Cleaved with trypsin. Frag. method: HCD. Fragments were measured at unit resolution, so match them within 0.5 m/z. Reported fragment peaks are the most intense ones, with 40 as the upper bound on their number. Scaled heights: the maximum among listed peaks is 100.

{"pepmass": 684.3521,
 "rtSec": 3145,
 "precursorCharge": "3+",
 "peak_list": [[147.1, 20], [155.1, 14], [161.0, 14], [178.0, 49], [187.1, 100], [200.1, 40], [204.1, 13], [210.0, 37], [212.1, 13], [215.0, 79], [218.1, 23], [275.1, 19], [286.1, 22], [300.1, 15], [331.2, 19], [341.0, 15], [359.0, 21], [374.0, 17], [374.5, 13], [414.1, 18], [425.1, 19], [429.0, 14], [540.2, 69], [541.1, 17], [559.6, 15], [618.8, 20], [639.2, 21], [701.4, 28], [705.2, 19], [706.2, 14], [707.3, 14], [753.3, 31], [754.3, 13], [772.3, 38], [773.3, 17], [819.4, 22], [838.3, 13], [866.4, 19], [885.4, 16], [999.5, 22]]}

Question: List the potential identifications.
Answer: DVAQPPETDVNLANNAALAK
Estimated confidence: 0.99

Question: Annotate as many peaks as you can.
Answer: 187.1 (a2), 215.0 (b2), 200.1 (y2-H2O), 772.3 (y8), 701.4 (y7), 218.1 (y2), 286.1 (b3), 819.4 (y16++), 999.5 (y10), 147.1 (y1), 331.2 (y3), 414.1 (b4), 773.3 (y8 M+1), 885.4 (y9), 838.3 (b8)

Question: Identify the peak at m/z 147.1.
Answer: The peak at m/z 147.1 comes from y1, that is, the last residue (K), charge 1+.